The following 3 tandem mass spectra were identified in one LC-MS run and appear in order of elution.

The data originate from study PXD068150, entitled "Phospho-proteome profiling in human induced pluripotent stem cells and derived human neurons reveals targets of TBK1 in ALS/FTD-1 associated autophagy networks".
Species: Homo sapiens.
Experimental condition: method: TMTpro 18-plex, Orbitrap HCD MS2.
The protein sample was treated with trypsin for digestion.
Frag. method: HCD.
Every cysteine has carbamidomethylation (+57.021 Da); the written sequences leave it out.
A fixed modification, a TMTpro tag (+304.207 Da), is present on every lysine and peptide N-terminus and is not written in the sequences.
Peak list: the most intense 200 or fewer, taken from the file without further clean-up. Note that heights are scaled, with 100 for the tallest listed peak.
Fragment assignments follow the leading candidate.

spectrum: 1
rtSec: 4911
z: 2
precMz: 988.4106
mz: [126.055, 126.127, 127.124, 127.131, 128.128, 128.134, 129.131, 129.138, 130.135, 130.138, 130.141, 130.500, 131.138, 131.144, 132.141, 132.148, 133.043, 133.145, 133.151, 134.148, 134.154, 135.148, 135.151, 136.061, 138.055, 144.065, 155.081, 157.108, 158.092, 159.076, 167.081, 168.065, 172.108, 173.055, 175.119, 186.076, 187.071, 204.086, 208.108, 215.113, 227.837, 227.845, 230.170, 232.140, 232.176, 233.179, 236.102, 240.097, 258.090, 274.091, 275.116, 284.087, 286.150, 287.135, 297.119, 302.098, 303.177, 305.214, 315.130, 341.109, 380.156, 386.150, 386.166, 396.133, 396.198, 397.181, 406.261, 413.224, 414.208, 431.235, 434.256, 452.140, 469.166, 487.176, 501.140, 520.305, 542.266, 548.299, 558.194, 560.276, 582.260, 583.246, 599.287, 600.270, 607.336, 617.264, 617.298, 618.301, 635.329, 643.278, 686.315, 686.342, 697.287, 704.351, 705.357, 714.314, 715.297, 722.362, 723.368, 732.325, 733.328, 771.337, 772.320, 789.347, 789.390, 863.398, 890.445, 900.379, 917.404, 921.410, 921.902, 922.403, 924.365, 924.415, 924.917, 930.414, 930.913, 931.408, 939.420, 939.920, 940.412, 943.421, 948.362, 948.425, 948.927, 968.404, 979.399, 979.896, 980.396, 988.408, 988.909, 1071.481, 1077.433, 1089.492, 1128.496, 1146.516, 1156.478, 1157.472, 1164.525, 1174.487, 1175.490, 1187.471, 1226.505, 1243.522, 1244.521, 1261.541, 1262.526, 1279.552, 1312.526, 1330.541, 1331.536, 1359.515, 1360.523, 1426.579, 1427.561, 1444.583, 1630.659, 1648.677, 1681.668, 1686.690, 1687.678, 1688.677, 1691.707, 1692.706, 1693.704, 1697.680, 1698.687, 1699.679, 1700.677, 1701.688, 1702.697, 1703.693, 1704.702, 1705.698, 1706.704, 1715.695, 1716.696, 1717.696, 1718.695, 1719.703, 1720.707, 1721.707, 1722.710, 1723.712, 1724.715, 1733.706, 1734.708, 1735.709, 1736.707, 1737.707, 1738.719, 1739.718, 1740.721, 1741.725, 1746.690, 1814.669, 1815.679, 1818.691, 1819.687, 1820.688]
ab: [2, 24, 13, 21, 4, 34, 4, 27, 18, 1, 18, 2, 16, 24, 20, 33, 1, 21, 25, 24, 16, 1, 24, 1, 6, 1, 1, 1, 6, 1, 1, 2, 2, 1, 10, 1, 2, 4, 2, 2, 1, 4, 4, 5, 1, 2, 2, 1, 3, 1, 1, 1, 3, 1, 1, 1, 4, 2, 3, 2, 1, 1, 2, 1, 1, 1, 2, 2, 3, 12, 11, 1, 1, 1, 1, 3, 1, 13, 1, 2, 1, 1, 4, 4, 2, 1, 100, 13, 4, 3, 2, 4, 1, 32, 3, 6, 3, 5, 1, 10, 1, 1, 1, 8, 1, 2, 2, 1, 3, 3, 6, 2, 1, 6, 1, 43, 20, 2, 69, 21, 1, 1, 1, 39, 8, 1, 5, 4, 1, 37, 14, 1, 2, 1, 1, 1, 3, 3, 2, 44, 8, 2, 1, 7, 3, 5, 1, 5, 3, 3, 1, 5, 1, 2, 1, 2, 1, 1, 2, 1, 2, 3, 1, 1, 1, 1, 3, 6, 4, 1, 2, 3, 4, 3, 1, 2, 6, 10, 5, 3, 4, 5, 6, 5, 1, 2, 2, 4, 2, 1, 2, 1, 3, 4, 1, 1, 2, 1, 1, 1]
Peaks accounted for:
mz,ion
175.119,y1 +R
232.140,y2 +G
303.177,y3 +A
431.235,y4 +Q
560.276,y5 +E
617.298,y6 +G
732.325,y7 +N[Deamidated]
789.347,y8 +G
917.404,y9 +Q
1077.433,y10 +C
1174.487,y11 +P
434.256,b1 +E
548.299,b2 +N
635.329,b3 +S
1187.471,b7
1359.515,b9 +GN[Deamidated]
157.108,y1-H2O
158.092,y1-NH3
215.113,y2-NH3
286.150,y3-NH3
413.224,y4-H2O
414.208,y4-NH3
542.266,y5-H2O
599.287,y6-H2O
600.270,y6-NH3
714.314,y7-H2O
715.297,y7-NH3
771.337,y8-H2O
772.320,y8-NH3
900.379,y9-NH3
1156.478,y11-H2O
1330.541,y13-H3PO4
1444.583,y14-H3PO4
704.351,b4-H3PO4
1089.492,b7-H3PO4
1146.516,b8-H3PO4
1261.541,b9-H3PO4
406.261,a1
520.305,a2
607.336,a3
939.420,parent-H3PO4++
979.399,parent-H2O++
988.408,parent++
159.076,internal-GE-CO
173.055,internal-GN[Deamidated]
187.071,internal-GE
258.090,internal-PC
284.087,internal-N[Deamidated]GE-H2O
297.119,internal-GEQ-H2O
302.098,internal-N[Deamidated]GE
315.130,internal-GEQ
386.150,internal-PCQ
386.166,internal-GEQA
558.194,internal-PCQGN[Deamidated]
133.043,imm C(cam)
305.214,intact tag
126.127,tag reporter
127.124,tag reporter
127.131,tag reporter
128.128,tag reporter
128.134,tag reporter
129.131,tag reporter
129.138,tag reporter
130.135,tag reporter
130.138,tag reporter
130.141,tag reporter
131.138,tag reporter
131.144,tag reporter
132.141,tag reporter
132.148,tag reporter
133.145,tag reporter
133.151,tag reporter
134.148,tag reporter
134.154,tag reporter
135.148,tag reporter
135.151,tag reporter
618.301,y6 isotope
705.357,b4-H3PO4 isotope
733.328,y7 isotope
939.920,parent-H3PO4++ isotope
979.896,parent-H2O++ isotope
980.396,parent-H2O++ 2nd isotope
988.909,parent++ isotope
1157.472,y11-H2O isotope
1175.490,y11 isotope
1331.536,y13-H3PO4 isotope
1360.523,b9 isotope
Peptide call: ENSS[Phospho]PCQGN[Deamidated]GEQAGR (confidence 0.90)
Calculated mass: 1974.8063 Da | Error: +0.2 ppm | Matched intensity: 71% | Cleavages seen: 14 of 14 | Measured neutral mass: 1974.807 Da | Residues whose order the peaks leave open: none

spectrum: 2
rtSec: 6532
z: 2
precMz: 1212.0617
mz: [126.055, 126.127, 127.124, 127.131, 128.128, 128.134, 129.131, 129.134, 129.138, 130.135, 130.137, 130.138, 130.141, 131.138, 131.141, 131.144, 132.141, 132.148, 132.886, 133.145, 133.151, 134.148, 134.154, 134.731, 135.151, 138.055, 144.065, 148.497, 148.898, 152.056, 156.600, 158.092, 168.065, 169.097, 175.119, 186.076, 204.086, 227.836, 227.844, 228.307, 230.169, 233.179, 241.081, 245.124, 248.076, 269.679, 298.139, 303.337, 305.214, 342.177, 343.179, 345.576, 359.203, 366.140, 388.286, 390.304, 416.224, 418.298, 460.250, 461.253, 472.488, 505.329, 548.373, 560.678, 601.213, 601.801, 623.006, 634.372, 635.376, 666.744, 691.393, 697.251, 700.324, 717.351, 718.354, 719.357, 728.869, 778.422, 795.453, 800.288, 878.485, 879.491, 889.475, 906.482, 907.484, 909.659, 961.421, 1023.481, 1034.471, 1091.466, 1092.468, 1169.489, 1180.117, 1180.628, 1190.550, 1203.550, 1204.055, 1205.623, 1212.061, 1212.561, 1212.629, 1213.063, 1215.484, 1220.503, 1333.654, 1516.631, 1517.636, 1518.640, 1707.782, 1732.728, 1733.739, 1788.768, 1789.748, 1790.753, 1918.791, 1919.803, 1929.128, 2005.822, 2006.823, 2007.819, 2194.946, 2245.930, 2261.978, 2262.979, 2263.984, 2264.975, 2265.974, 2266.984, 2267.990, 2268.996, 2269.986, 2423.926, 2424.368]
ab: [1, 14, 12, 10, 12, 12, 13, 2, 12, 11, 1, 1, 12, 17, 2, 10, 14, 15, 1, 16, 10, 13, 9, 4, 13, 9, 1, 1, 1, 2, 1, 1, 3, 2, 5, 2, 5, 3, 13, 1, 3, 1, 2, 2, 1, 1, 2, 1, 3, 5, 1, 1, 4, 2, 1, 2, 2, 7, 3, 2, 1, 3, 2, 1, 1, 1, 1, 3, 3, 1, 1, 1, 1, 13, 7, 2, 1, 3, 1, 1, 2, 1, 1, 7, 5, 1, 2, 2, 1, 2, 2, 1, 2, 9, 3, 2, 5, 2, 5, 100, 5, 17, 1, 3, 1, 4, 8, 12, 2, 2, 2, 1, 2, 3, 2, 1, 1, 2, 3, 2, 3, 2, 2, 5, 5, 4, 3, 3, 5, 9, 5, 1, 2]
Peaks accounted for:
mz,ion
175.119,y1 +R
359.203,y3 +PS
460.250,y4 +T
717.351,y6 +QE
961.421,y8 +ED
1516.631,y13
418.298,b1 +L
505.329,b2 +S
634.372,b3 +E
691.393,b4 +G
778.422,b5 +S
906.482,b6 +Q
158.092,y1-NH3
245.124,y2-NH3
342.177,y3-NH3
700.324,y6-NH3
390.304,a1
878.485,a6
298.139,internal-PAE
305.214,intact tag
126.127,tag reporter
127.124,tag reporter
127.131,tag reporter
128.128,tag reporter
128.134,tag reporter
129.131,tag reporter
129.134,tag reporter
129.138,tag reporter
130.135,tag reporter
130.137,tag reporter
130.138,tag reporter
130.141,tag reporter
131.138,tag reporter
131.141,tag reporter
131.144,tag reporter
132.141,tag reporter
132.148,tag reporter
133.145,tag reporter
133.151,tag reporter
134.148,tag reporter
134.154,tag reporter
135.151,tag reporter
343.179,y3-NH3 isotope
461.253,y4 isotope
635.376,b3 isotope
718.354,y6 isotope
719.357,y6 2nd isotope
879.491,a6 isotope
907.484,b6 isotope
1517.636,y13 isotope
1518.640,y13 2nd isotope
Peptide call: LSEGSQPAEEEEDQETPSR with an M+1 precursor (confidence 0.99)
Calculated mass: 2421.1104 Da | Matched intensity: 52% | Cleavages seen: 11 of 18 | Measured neutral mass: 2422.109 Da (M+1 peak) | Residues whose order the peaks leave open: P7-E11, E12-D13, Q14-E15, P17-S18

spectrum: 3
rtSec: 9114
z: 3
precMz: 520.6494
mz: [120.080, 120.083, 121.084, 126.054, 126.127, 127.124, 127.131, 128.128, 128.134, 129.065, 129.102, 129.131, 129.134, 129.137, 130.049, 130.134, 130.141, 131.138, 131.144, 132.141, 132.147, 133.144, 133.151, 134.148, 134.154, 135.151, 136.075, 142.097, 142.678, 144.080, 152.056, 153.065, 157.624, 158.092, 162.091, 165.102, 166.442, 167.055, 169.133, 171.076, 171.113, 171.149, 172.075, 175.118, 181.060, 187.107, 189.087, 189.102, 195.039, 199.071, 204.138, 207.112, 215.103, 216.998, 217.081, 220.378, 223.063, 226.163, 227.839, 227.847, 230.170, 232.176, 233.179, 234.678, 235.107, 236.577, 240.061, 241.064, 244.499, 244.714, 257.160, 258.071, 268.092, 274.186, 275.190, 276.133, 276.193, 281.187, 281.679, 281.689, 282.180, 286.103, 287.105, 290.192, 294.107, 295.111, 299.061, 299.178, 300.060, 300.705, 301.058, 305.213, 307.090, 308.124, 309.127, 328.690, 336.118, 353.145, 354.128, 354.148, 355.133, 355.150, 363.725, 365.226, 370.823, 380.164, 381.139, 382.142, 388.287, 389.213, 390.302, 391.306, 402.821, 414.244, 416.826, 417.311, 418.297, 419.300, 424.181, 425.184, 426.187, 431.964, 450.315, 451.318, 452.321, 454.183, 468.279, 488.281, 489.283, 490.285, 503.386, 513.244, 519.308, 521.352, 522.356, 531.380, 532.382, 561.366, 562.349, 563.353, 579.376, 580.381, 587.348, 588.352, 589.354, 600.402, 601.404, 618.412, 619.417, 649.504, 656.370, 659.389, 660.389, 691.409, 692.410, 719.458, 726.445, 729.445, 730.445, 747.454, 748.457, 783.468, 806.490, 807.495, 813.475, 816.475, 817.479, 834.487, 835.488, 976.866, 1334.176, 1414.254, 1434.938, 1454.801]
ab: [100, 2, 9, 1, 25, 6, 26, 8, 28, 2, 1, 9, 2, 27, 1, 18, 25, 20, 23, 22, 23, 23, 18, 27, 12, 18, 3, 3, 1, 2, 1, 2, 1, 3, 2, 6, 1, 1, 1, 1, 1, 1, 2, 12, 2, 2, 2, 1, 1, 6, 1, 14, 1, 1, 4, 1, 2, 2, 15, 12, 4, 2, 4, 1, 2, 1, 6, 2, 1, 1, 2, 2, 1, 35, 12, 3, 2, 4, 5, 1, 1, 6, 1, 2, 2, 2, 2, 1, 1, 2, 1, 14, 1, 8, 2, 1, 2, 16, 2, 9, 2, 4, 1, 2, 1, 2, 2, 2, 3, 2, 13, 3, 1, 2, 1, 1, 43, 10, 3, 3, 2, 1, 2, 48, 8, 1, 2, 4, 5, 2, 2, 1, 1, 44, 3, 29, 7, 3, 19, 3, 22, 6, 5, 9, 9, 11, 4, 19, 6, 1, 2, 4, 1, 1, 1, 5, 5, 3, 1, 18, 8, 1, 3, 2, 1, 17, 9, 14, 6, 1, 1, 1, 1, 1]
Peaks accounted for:
mz,ion
451.318,y1 +K
226.163,y1++
579.376,y2 +Q
290.192,y2++
726.445,y3 +F
363.725,y3++
813.475,y4 +S
418.297,b1 +I
531.380,b2 +I
618.412,b3 +S
747.454,b4 +E
834.487,b5 +S
561.366,y2-H2O
562.349,y2-NH3
281.679,y2-NH3++
600.402,b3-H2O
729.445,b4-H2O
816.475,b5-H2O
390.302,a1
503.386,a2
719.458,a4
806.490,a5
189.087,internal-SE-CO
199.071,internal-SE-H2O
207.112,internal-SF-CO
217.081,internal-SE
235.107,internal-SF
276.133,internal-FQ
120.080,imm F
305.213,intact tag
126.127,tag reporter
127.124,tag reporter
127.131,tag reporter
128.128,tag reporter
128.134,tag reporter
129.131,tag reporter
129.134,tag reporter
129.137,tag reporter
130.134,tag reporter
130.141,tag reporter
131.138,tag reporter
131.144,tag reporter
132.141,tag reporter
132.147,tag reporter
133.144,tag reporter
133.151,tag reporter
134.148,tag reporter
134.154,tag reporter
135.151,tag reporter
121.084,imm F isotope
282.180,y2-NH3++ isotope
391.306,a1 isotope
419.300,b1 isotope
452.321,y1 isotope
532.382,b2 isotope
563.353,y2-NH3 isotope
580.381,y2 isotope
601.404,b3-H2O isotope
619.417,b3 isotope
730.445,b4-H2O isotope
748.457,b4 isotope
807.495,a5 isotope
817.479,b5-H2O isotope
835.488,b5 isotope
Peptide call: IISESFQK (confidence 0.99)
Calculated mass: 1558.9216 Da | Error: +3.1 ppm | Matched intensity: 70% | Cleavages seen: 7 of 7 | Measured neutral mass: 1558.926 Da | Residues whose order the peaks leave open: none